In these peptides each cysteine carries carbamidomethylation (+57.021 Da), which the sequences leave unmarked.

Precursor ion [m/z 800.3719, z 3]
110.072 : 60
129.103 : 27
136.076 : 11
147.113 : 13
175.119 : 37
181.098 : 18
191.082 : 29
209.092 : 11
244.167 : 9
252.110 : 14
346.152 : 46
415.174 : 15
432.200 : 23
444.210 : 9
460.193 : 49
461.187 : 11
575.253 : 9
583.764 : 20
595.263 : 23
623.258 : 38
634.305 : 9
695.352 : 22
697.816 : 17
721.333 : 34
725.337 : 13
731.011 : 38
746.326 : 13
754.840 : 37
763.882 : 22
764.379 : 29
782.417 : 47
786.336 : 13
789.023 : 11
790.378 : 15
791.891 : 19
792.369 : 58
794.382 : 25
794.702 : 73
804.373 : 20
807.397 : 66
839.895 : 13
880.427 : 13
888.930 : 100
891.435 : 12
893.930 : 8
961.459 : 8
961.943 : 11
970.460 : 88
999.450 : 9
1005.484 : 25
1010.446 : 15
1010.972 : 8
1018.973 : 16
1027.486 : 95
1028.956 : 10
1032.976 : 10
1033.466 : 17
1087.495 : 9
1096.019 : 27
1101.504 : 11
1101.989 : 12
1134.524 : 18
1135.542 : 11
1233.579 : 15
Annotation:
m/z 175.12: y1 +R
m/z 634.31: y6
m/z 721.33: y7 +S
m/z 792.37: y8 +A
m/z 891.44: y9 +V
m/z 1005.48: y10 +N
m/z 1134.52: y11 +E
m/z 1233.58: y12 +V
m/z 695.35: y13++ +R
m/z 763.88: y14++ +H
m/z 807.40: y15++ +S
m/z 888.93: y16++ +Y
m/z 970.46: y17++ +Y
m/z 1027.49: y18++ +N
m/z 1096.02: y19++ +H
m/z 731.01: y19+++
m/z 209.09: b2 +(pyro)-QP
m/z 346.15: b3 +H
m/z 460.19: b4 +N
m/z 623.26: b5 +Y
m/z 583.76: b9++
m/z 697.82: b11++ +VE
m/z 754.84: b12++ +N
m/z 804.37: b13++ +V
m/z 839.90: b14++ +A
m/z 880.43: y16-NH3++
m/z 961.46: y17-H2O++
m/z 1018.97: y18-NH3++
m/z 1087.50: y19-NH3++
m/z 1135.54: y20-H2O++
m/z 191.08: b2-H2O
m/z 575.25: b9-NH3++
m/z 746.33: b12-NH3++
m/z 181.10: a2
m/z 432.20: a4
m/z 595.26: a5
m/z 794.70: p-NH3+++
m/z 252.11: internal HN
m/z 415.17: internal HNY
m/z 110.07: immonium H
m/z 136.08: immonium Y
m/z 764.38: y14++ M+1
Assignment: (pyro)-QPHNYYSHRVENVASSSGPMR
Confidence in the match: confident, 99%
Alternatives: n/a
Elemental formula: C102H151N33O33S | Calculated mass: 2398.0873 Da | Backbone bonds with an ion: 15 of 20 | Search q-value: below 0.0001

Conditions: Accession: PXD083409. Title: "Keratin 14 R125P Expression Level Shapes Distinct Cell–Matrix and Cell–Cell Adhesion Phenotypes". organism=Homo sapiens. Recorded for this sample: material: integrin adhesion complexes from keratinocytes; time: 72 h culture; extract: DTBP-crosslinked integrin adhesion complex isolation, in-gel trypsin digestion. The peptides result from digestion with trypsin. The measurements were made on Q Exactive HF.